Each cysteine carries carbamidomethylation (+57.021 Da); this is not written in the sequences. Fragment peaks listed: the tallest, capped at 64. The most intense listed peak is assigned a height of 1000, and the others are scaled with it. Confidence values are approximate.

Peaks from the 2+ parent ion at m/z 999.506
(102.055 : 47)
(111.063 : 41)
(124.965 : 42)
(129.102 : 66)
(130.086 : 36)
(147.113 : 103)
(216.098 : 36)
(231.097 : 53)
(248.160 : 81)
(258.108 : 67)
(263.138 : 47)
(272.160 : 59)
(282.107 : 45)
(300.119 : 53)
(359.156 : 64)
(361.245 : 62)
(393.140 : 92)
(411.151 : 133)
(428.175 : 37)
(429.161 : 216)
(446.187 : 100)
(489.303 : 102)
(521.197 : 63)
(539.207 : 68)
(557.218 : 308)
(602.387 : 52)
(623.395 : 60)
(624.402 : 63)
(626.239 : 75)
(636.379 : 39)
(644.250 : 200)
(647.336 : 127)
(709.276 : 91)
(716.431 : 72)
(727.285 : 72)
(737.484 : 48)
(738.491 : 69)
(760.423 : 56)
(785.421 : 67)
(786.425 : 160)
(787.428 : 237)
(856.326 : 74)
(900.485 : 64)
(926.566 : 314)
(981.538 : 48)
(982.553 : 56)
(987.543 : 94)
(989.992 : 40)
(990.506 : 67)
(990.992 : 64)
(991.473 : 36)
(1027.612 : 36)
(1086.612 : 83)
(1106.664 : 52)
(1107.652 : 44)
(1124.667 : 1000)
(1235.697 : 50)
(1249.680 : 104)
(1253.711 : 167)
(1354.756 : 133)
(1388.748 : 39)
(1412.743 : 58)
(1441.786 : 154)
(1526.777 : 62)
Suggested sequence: [-17.0265]-QSTEQSTEPTPLNIQLTK (0.99)
PTMs: cyclisation to pyroglutamate on the N-terminus; Elemental formula: C85H140N22O33; Calculated mass: 1996.9953 Da; Measured neutral mass: 1996.997 Da; Order not shown by the fragments: Q1-T3, P11-L12
Fragment annotation:
102.055	immonium E
129.102	y1-H2O
130.086	y1-NH3
147.113	y1
216.098	internal QS
231.097	internal TE
248.160	y2
258.108	internal EQ
282.107	b3-H2O
300.119	b3
359.156	internal TEQ
361.245	y3
411.151	b4-H2O
429.161	b4
446.187	internal STEQ
489.303	y4
539.207	b5-H2O
557.218	b5
602.387	y5
626.239	b6-H2O
644.250	b6
716.431	y6
727.285	b7-H2O
785.421	y14²⁺
856.326	b8-H2O
926.566	y8
990.506	precursor-H2O²⁺
990.992	precursor-NH3²⁺
1027.612	y9
1106.664	y10-H2O
1124.667	y10
1235.697	y11-H2O
1253.711	y11
1354.756	y12
1441.786	y13

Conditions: Pellets and lyophilized supernatants were lysed in SDS/TEAB, reduced with DTT, alkylated with IAA and trypsin-digested on S-Trap columns. 1D nanoLC-MS/MS ran on a 75 cm C18 column with a 140 min gradient on an Orbitrap Exploris 480, top-15 DDA. Protease: trypsin. The spectra come from Orbitrap Exploris 480, and fragmentation was by HCD.